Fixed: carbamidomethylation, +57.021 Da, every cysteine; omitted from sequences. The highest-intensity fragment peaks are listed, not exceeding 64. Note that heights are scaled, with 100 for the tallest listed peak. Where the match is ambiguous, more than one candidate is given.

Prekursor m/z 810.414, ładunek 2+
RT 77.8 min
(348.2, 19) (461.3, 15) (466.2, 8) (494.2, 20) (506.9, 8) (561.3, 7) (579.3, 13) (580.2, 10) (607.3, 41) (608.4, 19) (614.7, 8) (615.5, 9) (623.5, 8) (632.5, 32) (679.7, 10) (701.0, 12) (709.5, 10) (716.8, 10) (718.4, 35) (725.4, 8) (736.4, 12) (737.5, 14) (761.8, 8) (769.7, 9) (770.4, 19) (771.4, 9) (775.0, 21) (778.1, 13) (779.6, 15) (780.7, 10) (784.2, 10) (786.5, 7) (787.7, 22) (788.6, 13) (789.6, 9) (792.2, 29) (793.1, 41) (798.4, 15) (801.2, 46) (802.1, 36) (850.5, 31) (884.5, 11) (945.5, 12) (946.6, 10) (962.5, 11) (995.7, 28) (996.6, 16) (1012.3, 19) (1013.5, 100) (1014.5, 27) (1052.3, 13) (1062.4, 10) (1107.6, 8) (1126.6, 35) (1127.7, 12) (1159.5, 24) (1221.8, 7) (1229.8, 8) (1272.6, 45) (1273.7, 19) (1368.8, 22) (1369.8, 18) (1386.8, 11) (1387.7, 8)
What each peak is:
348.2	y3
461.3	y4
466.2	a5
494.2	b5
506.9	b9^2
579.3	a6
607.3	b6
623.5	y10-H2O^2
632.5	y10^2
718.4	y12^2 or y6-H2O
736.4	y6
737.5	b13^2
770.4	b7
771.4	b7 isotope
775.0	y13^2
801.2	p-H2O^2
850.5	y7
884.5	b8
1012.3	b9
1013.5	y8
1014.5	y8 isotope
1126.6	y9
1127.7	y9 isotope
1159.5	b10
1272.6	b11
1273.7	b11 isotope
1386.8	b12
1387.7	b12 isotope
Ranking:
1. ALGN(deam)HIYNQFINSK (high)
Mods: deamidation on N4 | Calculated monoisotopic mass: 1618.8104 Da | Share of listed intensity explained: 57% | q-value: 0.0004 | Observed mass: 1618.813 Da | Stretches of unproven order: L2-N4

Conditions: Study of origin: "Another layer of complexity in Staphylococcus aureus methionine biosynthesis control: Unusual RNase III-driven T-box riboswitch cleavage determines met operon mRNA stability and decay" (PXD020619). Material from Staphylococcus aureus subsp. aureus str. Newman was analysed. Conditions of this sample: strain: Newman; material: cells; medium: chemically defined medium without methionine; treatment: methionine addition after methionine deprivation; dose: 10 mM methionine; time: 60 min after methionine addition; method: Orbitrap Elite, label-free. The digestion used trypsin. Acquired with CID fragmentation. The fragment scans are low resolution (about ±0.5 m/z).